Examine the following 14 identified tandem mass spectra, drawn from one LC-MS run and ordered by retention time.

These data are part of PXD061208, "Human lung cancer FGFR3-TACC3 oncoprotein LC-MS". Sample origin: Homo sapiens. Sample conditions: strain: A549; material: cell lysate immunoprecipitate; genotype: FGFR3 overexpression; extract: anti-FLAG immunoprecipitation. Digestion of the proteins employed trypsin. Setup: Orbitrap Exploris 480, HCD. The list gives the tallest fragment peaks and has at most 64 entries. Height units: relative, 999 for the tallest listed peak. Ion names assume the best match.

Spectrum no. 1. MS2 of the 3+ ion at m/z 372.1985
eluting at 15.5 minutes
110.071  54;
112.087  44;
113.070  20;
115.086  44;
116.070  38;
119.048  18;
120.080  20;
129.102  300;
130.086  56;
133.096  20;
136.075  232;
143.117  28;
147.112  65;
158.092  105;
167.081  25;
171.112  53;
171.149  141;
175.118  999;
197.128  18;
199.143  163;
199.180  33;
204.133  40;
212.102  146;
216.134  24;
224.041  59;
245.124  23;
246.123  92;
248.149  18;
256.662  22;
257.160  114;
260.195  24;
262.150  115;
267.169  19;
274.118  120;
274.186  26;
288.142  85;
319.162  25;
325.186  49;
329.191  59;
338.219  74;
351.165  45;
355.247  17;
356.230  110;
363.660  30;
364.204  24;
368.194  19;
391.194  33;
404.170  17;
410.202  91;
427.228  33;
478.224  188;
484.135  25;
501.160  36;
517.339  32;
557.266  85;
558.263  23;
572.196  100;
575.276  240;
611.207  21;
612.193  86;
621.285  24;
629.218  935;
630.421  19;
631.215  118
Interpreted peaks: 175.118: y1 +R; 262.150: y2 +S; 391.194: y3 +E; 478.224: y4 +S; 575.276: y5 +P; 288.142: y5²⁺; 216.134: b2 +SK; 427.228: b4 +PN; 158.092: y1-NH3; 245.124: y2-NH3; 557.266: y5-H2O; 410.202: b4-NH3; 325.186: int. PNL; 112.087: R-NH3 immonium
Sequence: SKPNLPSESR (confidence 99%)
PTMs: none | Error: -3.7 ppm | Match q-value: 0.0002 | Protein match: Serine/arginine-rich splicing factor 4 (SRSF4, Q08170) | Organism: Homo sapiens | Neutral mass: 1113.574 Da

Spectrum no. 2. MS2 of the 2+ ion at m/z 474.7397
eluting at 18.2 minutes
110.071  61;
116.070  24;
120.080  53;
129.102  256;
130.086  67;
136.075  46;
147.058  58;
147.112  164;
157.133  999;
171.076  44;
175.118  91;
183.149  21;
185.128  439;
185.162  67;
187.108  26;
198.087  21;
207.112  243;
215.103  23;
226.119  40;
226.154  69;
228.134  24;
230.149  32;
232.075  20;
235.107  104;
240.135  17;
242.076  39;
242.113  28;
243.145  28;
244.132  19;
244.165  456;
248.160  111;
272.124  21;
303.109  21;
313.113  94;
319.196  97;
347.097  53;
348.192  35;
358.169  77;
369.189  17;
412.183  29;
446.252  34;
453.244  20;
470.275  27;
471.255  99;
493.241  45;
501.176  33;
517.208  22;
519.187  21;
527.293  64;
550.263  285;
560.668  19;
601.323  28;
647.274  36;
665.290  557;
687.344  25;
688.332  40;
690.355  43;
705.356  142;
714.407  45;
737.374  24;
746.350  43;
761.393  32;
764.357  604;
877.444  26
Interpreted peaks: 147.112: y1 +K; 248.160: y2 +T; 319.196: y3 +A; 493.241: y4 +C[+71.0371]; 550.263: y5 +G; 665.290: y6 +D; 764.357: y7 +V; 877.444: y8 +L; 185.128: b2 +AL; 129.102: y1-H2O; 130.086: y1-NH3; 230.149: y2-H2O; 647.274: y6-H2O; 746.350: y7-H2O; 157.133: a2; 187.108: int. VD-CO; 215.103: int. VD; 232.075: int. GC[+71.0371]; 272.124: int. VDG; 303.109: int. GC[+71.0371]A
Sequence: ALVDGC[+71.0371]ATK (confidence 90%)
Protein match: Collagen alpha-1(V) chain (COL5A1, P20908) | Organism: Homo sapiens | Neutral mass: 947.465 Da

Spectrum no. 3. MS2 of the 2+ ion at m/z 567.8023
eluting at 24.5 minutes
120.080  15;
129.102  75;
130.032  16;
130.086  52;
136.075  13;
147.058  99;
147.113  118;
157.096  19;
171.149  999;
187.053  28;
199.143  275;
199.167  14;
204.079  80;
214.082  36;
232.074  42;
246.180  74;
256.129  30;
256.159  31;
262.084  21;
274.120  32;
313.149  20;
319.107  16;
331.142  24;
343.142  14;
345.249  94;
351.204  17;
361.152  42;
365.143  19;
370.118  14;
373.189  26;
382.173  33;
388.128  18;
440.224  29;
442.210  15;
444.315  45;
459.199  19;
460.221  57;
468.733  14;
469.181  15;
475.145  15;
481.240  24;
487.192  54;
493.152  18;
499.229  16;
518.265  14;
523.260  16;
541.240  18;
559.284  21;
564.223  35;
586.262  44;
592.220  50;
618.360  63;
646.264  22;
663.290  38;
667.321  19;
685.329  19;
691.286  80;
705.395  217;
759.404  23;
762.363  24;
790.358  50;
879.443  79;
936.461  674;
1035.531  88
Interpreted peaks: 147.113: y1 +K; 246.180: y2 +V; 345.249: y3 +V; 444.315: y4 +V; 618.360: y5 +C[+71.0371]; 705.395: y6 +S; 879.443: y7 +C[+71.0371]; 440.224: y7²⁺; 936.461: y8 +G; 468.733: y8²⁺; 1035.531: y9 +V; 518.265: y9²⁺; 199.143: b2 +VV; 691.286: b6; 790.358: b7 +V; 129.102: y1-H2O; 130.086: y1-NH3; 460.221: y8-NH3²⁺; 499.229: b5-H2O; 171.149: a2; 663.290: a6; 762.363: a7; 559.284: precursor-NH3²⁺; 157.096: int. VG; 204.079: int. GC[+71.0371]-CO; 232.074: int. GC[+71.0371]; 262.084: int. C[+71.0371]S; 274.120: int. C[+71.0371]V; 319.107: int. GC[+71.0371]S; 331.142: int. VGC[+71.0371]; 343.142: int. SC[+71.0371]V-H2O; 361.152: int. SC[+71.0371]V; 373.189: int. C[+71.0371]VV; 493.152: int. GC[+71.0371]SC[+71.0371]
Sequence: VVGC[+71.0371]SC[+71.0371]VVVK (confidence 90%)
Protein match: Small ribosomal subunit protein eS12 (RPS12, P25398) | Organism: Homo sapiens | Neutral mass: 1133.590 Da

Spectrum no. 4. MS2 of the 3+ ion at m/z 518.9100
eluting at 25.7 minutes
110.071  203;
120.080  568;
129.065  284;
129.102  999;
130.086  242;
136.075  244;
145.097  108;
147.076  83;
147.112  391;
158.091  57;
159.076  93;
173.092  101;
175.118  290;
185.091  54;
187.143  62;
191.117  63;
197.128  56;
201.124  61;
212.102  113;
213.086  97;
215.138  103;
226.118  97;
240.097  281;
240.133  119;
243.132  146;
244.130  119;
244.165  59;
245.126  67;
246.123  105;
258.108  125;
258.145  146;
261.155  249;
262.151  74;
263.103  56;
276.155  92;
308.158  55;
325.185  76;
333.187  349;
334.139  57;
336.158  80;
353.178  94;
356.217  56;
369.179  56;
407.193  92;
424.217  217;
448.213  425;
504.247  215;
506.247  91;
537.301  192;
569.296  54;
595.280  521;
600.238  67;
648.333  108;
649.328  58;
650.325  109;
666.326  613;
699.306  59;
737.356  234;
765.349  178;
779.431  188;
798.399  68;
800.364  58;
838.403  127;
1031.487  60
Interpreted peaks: 175.118: y1 +R; 262.151: y2 +S; 333.187: y3 +A; 448.213: y4 +D; 595.280: y5 +F; 737.356: y7 +AA; 369.179: y7²⁺; 838.403: y8 +T; 258.145: b2 +EK; 158.091: y1-NH3; 245.126: y2-NH3; 240.133: b2-H2O; 185.091: b3-H2O²⁺; 600.238: b5-H2O; 699.306: b6-H2O; 800.364: b7-H2O; 226.118: int. TAA-H2O; 244.130: int. TAA; 334.139: int. AFD; 120.080: F immonium
Sequence: EKEC[+71.0371]GVTAAFDASR (confidence 90%)
Protein match: Numb-like protein (NUMBL, Q9Y6R0) | Organism: Homo sapiens | Neutral mass: 1553.708 Da

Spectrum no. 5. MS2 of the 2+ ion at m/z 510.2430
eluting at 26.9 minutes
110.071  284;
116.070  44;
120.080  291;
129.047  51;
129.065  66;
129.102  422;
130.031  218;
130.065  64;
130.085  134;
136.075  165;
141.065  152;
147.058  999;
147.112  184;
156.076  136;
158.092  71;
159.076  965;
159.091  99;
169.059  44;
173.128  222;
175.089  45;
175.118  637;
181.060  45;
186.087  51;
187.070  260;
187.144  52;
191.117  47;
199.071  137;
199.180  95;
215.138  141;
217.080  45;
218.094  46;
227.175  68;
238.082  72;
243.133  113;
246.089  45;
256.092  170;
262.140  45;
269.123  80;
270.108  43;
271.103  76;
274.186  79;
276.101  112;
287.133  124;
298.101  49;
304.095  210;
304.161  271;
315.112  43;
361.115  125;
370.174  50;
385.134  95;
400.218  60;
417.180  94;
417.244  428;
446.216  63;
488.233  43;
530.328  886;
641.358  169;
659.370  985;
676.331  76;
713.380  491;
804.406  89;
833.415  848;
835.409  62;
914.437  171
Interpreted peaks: 175.118: y1 +R; 304.161: y2 +E; 417.244: y3 +I; 530.328: y4 +L; 659.370: y5 +E; 833.415: y6 +C[+71.0371]; 187.070: b2 +DA; 361.115: b3 +C[+71.0371]; 158.092: y1-NH3; 287.133: y2-NH3; 400.218: y3-NH3; 641.358: y5-H2O; 169.059: b2-H2O; 159.076: a2; 199.180: int. LI-CO; 215.138: int. EL-CO; 218.094: int. AC[+71.0371]-CO; 227.175: int. LI; 243.133: int. EL; 246.089: int. AC[+71.0371]; 276.101: int. C[+71.0371]E-CO; 304.095: int. C[+71.0371]E; 417.180: int. C[+71.0371]EL
Sequence: DAC[+71.0371]ELIER (confidence 90%)
Protein match: Translation machinery-associated protein 16 (TMA16, Q96EY4) | Organism: Homo sapiens | Neutral mass: 1018.471 Da

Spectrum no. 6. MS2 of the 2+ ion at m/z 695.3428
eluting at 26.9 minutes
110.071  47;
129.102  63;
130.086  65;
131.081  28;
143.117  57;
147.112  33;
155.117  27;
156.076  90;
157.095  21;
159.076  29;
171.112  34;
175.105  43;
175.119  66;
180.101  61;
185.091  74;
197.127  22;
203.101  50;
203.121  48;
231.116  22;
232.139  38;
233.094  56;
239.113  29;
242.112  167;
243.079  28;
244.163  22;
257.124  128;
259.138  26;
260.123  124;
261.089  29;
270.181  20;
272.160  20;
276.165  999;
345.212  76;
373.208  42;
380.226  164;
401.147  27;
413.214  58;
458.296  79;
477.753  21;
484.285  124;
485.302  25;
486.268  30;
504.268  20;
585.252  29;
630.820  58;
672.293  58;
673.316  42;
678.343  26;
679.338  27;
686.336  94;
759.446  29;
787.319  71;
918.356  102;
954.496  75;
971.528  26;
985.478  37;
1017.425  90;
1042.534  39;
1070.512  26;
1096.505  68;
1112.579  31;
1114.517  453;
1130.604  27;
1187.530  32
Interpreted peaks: 175.119: y1 +R; 276.165: y2 +T; 759.446: y6; 380.226: y6²⁺; 971.528: y8 +PD; 486.268: y8²⁺; 630.820: y11²⁺ +MGT; 261.089: b2 +EM; 1114.517: b10; 259.138: y2-NH3; 954.496: y8-NH3; 477.753: y8-NH3²⁺; 243.079: b2-H2O; 401.147: b4-H2O; 1096.505: b10-H2O; 233.094: a2; 686.336: precursor-H2O²⁺; 131.081: int. GT-CO; 159.076: int. GT; 484.285: int. DVRI
Sequence: EMGTPDVRIDTR (confidence 99%)
PTMs: none | Error: -0.6 ppm | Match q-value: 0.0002 | Protein match: Large ribosomal subunit protein eL31 (RPL31, P62899) | Organism: Homo sapiens | Neutral mass: 1388.671 Da

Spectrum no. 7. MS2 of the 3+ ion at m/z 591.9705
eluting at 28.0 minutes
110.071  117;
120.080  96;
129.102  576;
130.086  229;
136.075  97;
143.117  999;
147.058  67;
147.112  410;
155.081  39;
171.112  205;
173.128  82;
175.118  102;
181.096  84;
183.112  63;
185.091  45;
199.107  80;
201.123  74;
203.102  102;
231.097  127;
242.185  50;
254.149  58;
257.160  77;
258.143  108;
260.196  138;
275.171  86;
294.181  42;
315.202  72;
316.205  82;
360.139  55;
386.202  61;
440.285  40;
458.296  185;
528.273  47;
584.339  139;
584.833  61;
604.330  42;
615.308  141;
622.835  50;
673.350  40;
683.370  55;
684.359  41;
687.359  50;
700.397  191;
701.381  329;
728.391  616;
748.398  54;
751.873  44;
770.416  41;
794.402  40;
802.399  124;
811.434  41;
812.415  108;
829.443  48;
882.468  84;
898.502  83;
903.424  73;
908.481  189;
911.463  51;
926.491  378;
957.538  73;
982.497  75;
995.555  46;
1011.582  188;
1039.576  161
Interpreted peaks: 147.112: y1 +K; 275.171: y2 +Q; 604.330: y5 +SLE; 701.381: y6 +P; 829.443: y7 +Q; 957.538: y8 +K; 622.835: y10²⁺ +C[+71.0371]L; 687.359: y11²⁺ +E; 751.873: y12²⁺ +E; 802.399: y13²⁺ +T; 171.112: b2 +GI; 129.102: y1-H2O; 130.086: y1-NH3; 257.160: y2-H2O; 258.143: y2-NH3; 386.202: y3-H2O; 683.370: y6-H2O; 684.359: y6-NH3; 811.434: y7-H2O; 812.415: y7-NH3; 254.149: b3-H2O; 143.117: a2; 360.139: int. TEE
Sequence: GITEEC[+71.0371]LKQPSLEQK (confidence 90%)
Protein match: Apoptotic chromatin condensation inducer in the nucleus (ACIN1, Q9UKV3) | Organism: Homo sapiens | Neutral mass: 1772.890 Da

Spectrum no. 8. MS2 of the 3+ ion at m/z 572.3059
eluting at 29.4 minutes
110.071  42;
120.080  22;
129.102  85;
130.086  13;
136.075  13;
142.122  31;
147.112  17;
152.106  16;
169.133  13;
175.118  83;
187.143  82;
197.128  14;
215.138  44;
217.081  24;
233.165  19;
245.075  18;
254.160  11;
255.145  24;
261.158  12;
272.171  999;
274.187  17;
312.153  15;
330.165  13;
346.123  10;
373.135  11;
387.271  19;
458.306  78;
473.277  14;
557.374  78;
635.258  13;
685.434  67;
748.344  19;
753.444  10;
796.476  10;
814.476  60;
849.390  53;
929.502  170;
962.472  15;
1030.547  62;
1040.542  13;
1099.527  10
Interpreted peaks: 175.118: y1 +R; 635.258: y5; 748.344: y6 +L; 849.390: y7 +T; 962.472: y8 +I; 1099.527: y9 +H; 753.444: b6; 110.071: H immonium; 120.080: F immonium
Sequence: KVFIQHITLSDEER (confidence 90%)
PTMs: none | Error: -5.3 ppm | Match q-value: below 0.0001 | Protein match: Helicase-like transcription factor (HLTF, Q14527) | Organism: Homo sapiens | Neutral mass: 1713.896 Da
Likely also present: LTDEQVALVR, 2+, precursor 572.32. Ions: 215.138: b2; 274.187: y2; 330.165: b3; 387.271: y3; 458.306: y4; 557.374: y5; 685.434: y6; 814.476: y7; 929.502: y8; 1030.547: y9

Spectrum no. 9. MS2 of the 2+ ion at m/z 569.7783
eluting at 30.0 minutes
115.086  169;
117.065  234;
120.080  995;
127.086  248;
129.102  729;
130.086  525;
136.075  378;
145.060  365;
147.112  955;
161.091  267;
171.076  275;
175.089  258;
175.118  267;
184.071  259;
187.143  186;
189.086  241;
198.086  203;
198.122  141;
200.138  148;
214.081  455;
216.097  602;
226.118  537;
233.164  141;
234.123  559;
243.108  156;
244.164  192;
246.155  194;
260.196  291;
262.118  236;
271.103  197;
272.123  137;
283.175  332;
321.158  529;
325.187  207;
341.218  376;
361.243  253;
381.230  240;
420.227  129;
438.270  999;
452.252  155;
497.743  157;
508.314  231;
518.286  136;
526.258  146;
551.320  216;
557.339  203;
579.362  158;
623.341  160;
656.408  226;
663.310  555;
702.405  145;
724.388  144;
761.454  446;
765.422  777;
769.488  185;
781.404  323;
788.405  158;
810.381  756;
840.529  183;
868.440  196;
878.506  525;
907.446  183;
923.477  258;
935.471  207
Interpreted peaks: 147.112: y1 +K; 321.158: y2 +C[+71.0371]; 420.227: y3 +V; 663.310: y6 +GGE; 810.381: y7 +F; 216.097: b3 +GGT; 129.102: y1-H2O; 130.086: y1-NH3; 198.086: b3-H2O; 262.118: int. FGG; 120.080: F immonium
Sequence: GGTLFGGEVC[+71.0371]K (confidence 90%)
Protein match: Lamina-associated polypeptide 2, isoform alpha (TMPO, P42166) | Organism: Homo sapiens | Neutral mass: 1137.542 Da

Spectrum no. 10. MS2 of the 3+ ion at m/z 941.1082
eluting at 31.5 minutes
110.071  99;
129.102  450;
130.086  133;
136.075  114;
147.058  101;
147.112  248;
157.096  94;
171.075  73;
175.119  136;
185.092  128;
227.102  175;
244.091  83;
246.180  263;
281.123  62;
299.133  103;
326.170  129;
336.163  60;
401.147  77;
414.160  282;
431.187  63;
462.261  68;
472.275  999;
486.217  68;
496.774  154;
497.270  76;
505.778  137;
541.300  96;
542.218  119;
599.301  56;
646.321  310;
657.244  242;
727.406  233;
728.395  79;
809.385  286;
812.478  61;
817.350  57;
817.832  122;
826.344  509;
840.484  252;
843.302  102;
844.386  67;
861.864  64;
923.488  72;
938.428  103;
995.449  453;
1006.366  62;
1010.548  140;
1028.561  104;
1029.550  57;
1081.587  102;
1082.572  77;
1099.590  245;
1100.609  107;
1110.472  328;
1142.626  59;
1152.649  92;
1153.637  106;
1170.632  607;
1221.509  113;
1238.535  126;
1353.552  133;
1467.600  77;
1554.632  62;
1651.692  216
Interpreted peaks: 147.112: y1 +K; 246.180: y2 +V; 472.275: y4 +PE; 646.321: y5 +C[+71.0371]; 809.385: y6 +Y; 938.428: y7 +E; 995.449: y8 +G; 1110.472: y9 +D; 1238.535: y10 +Q; 1353.552: y11 +D; 1467.600: y12 +N; 1554.632: y13 +S; 1651.692: y14 +P; 826.344: y14²⁺; 861.864: y15²⁺ +A; 727.406: b6; 840.484: b7 +I; 1028.561: b9 +TS; 1099.590: b10 +A; 1170.632: b11 +A; 129.102: y1-H2O; 130.086: y1-NH3; 1221.509: y10-NH3; 817.350: y14-H2O²⁺; 817.832: y14-NH3²⁺; 462.261: b8-H2O²⁺; 1010.548: b9-H2O; 505.778: b9-H2O²⁺; 1081.587: b10-H2O; 1082.572: b10-NH3; 541.300: b10-H2O²⁺; 157.096: int. PS-CO; 185.092: int. PS; 227.102: int. PE; 244.091: int. EN; 281.123: int. PSN-H2O; 299.133: int. PSN; 326.170: int. PEV; 401.147: int. C[+71.0371]PE; 414.160: int. PSND; 486.217: int. IEEN; 542.218: int. PSNDQ; 657.244: int. PSNDQD; 136.075: Y immonium
Sequence: KIIEENITSAAPSNDQDGEYC[+71.0371]PEVK (confidence 90%)
Protein match: SRSF protein kinase 2 (SRPK2, P78362) | Organism: Homo sapiens | Neutral mass: 2820.303 Da

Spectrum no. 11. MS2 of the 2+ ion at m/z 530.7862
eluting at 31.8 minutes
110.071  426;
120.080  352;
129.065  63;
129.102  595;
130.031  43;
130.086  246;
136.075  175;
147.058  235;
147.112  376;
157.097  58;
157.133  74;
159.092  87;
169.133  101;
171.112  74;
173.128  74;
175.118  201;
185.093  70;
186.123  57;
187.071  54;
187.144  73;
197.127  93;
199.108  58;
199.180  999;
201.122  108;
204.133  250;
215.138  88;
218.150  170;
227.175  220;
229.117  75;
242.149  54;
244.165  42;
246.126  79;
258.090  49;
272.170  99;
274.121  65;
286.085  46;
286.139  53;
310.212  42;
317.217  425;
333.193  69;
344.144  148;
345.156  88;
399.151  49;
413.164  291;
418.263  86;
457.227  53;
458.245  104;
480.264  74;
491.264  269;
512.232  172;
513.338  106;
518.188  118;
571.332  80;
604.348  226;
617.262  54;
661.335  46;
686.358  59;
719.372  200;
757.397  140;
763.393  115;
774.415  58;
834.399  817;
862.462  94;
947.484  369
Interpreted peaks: 147.112: y1 +K; 218.150: y2 +A; 317.217: y3 +V; 491.264: y4 +C[+71.0371]; 604.348: y5 +I; 719.372: y6 +D; 834.399: y7 +D; 947.484: y8 +L; 227.175: b2 +IL; 457.227: b4 +DD; 129.102: y1-H2O; 130.086: y1-NH3; 201.122: y2-NH3; 199.180: a2; 171.112: int. VA; 229.117: int. LD; 246.126: int. C[+71.0371]V-CO; 274.121: int. C[+71.0371]V; 344.144: int. LDD; 345.156: int. C[+71.0371]VA; 458.245: int. IC[+71.0371]VA; 518.188: int. DDIC[+71.0371]
Sequence: ILDDIC[+71.0371]VAK (confidence 90%)
Protein match: Lysine--tRNA ligase (KARS1, Q15046) | Organism: Homo sapiens | Neutral mass: 1059.558 Da

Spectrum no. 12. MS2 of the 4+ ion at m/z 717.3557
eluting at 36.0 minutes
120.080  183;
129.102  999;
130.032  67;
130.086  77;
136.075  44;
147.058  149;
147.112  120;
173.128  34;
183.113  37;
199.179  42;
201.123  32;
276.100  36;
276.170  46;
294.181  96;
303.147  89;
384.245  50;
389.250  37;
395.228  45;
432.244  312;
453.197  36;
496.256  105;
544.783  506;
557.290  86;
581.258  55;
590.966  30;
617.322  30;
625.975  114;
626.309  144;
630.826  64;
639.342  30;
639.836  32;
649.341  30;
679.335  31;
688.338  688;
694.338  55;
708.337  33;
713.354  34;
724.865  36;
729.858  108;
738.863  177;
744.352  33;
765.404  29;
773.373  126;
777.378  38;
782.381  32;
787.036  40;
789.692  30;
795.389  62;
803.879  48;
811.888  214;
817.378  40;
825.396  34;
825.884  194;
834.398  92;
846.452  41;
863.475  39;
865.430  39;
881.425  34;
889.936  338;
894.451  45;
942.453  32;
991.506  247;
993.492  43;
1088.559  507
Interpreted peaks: 147.112: y1 +K; 294.181: y2 +F; 395.228: y3 +T; 765.404: y6 +EQL; 894.451: y7 +E; 991.506: y8 +P; 496.256: y8²⁺; 1088.559: y9 +P; 544.783: y9²⁺; 384.245: b3 +ARR; 863.475: b8; 432.244: b8²⁺; 557.290: b10²⁺ +YS; 630.826: b11²⁺ +F; 688.338: b12²⁺ +D; 738.863: b13²⁺ +T; 825.884: b14²⁺ +C[+71.0371]; 889.936: b15²⁺ +K; 625.975: b16³⁺ +P; 744.352: b19³⁺ +PEE; 787.036: b20³⁺ +Q; 129.102: y1-H2O; 130.086: y1-NH3; 276.170: y2-H2O; 846.452: b8-NH3; 679.335: b12-H2O²⁺; 729.858: b13-H2O²⁺; 817.378: b14-NH3²⁺; 881.425: b15-NH3²⁺; 276.100: int. TC[+71.0371]; 303.147: int. C[+71.0371]K; 453.197: int. PPEE; 581.258: int. PPEEQ; 694.338: int. PPEEQL; 120.080: F immonium; 136.075: Y immonium; 626.309: b16³⁺ 13C
Sequence: ARRPPGLDYSFDTC[+71.0371]KPPEEQLTFK (confidence 90%)
Protein match: Fibroblast growth factor receptor 3 (FGFR3, P22607) | Organism: Homo sapiens | Neutral mass: 2865.394 Da

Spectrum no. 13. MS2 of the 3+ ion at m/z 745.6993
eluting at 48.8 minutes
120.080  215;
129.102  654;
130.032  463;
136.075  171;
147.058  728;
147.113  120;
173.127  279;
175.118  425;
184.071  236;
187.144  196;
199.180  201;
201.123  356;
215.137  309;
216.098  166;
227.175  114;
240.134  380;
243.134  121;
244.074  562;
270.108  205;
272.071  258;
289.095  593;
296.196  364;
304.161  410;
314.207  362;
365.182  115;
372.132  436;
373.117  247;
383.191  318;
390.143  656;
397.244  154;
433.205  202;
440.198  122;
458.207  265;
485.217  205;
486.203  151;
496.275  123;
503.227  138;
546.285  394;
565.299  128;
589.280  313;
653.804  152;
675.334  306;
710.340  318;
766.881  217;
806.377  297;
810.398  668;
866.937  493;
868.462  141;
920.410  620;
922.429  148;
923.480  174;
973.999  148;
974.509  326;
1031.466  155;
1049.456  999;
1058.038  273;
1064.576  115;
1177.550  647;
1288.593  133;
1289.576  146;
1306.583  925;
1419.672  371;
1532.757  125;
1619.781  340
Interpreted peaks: 175.118: y1 +R; 304.161: y2 +E; 433.205: y3 +E; 546.285: y4 +I; 675.334: y5 +E; 806.377: y6 +M; 920.410: y7 +N; 1049.456: y8 +E; 1177.550: y9 +K; 589.280: y9²⁺; 1306.583: y10 +E; 653.804: y10²⁺; 1419.672: y11 +I; 710.340: y11²⁺; 1532.757: y12 +L; 766.881: y12²⁺; 1619.781: y13 +S; 810.398: y13²⁺; 866.937: y14²⁺ +I; 923.480: y15²⁺ +L; 973.999: y16²⁺ +T; 289.095: b2 +C[+71.0371]N; 390.143: b3 +T; 503.227: b4 +L; 1288.593: y10-H2O; 1289.576: y10-NH3; 272.071: b2-NH3; 372.132: b3-H2O; 373.117: b3-NH3; 485.217: b4-H2O; 486.203: b4-NH3; 147.058: a1; 173.127: int. IS-CO; 187.144: int. TL-CO; 199.180: int. LI-CO; 201.123: int. IS; 215.137: int. TL; 216.098: int. NT; 227.175: int. LI; 243.134: int. IE; 296.196: int. LIS-H2O; 314.207: int. LIS; 974.509: y16²⁺ 13C
Sequence: C[+71.0371]NTLISLIEKENMEIEER (confidence 90%)
Protein match: SWI/SNF-related matrix-associated actin-dependent regulator of chromatin subfamily A member 1 (SMARCA1, P28370) | Organism: Homo sapiens | Neutral mass: 2234.076 Da

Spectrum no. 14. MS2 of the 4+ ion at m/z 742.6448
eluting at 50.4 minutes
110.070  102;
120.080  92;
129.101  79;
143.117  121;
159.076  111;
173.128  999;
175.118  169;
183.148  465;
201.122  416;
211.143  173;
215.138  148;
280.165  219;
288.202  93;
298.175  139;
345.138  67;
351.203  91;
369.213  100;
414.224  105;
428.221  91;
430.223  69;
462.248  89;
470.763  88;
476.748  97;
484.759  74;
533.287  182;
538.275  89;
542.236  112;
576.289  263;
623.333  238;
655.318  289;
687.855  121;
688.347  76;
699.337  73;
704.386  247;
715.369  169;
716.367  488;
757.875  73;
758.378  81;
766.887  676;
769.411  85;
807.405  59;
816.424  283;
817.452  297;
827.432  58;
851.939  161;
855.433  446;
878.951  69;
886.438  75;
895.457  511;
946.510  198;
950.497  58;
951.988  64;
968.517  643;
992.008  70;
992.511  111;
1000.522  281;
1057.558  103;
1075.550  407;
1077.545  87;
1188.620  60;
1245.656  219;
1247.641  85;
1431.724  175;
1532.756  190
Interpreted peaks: 175.118: y1 +R; 288.202: y2 +I; 462.248: y3 +C[+71.0371]; 576.289: y4 +N; 704.386: y5 +K; 946.510: y7 +EL; 1075.550: y8 +E; 538.275: y8²⁺; 1245.656: y10 +GI; 623.333: y10²⁺; 687.855: y11²⁺ +E; 1431.724: y12 +G; 716.367: y12²⁺; 1532.756: y13 +T; 766.887: y13²⁺; 816.424: y14²⁺ +V; 851.939: y15²⁺ +A; 895.457: y16²⁺ +S; 951.988: y17²⁺ +I; 1000.522: y18²⁺ +P; 201.122: b2 +TV; 855.433: b7; 428.221: b7²⁺; 968.517: b8 +I; 484.759: b8²⁺; 533.287: b9²⁺ +P; 757.875: y13-H2O²⁺; 758.378: y13-NH3²⁺; 992.008: y18-NH3²⁺; 950.497: b8-H2O; 173.128: a2; 827.432: a7; 159.076: int. SA; 183.148: int. IP-CO; 211.143: int. IP; 280.165: int. PIS-H2O; 298.175: int. PIS; 345.138: int. TGEG; 369.213: int. PISA; 542.236: int. EFQH; 110.070: H immonium; 120.080: F immonium; 992.511: y18-NH3²⁺ 13C
Sequence: TVEFQHIIPISAVTGEGIEELKNC[+71.0371]IR (confidence 90%)
Protein match: GTP-binding protein 10 (GTPBP10, A4D1E9) | Organism: Homo sapiens | Neutral mass: 2966.550 Da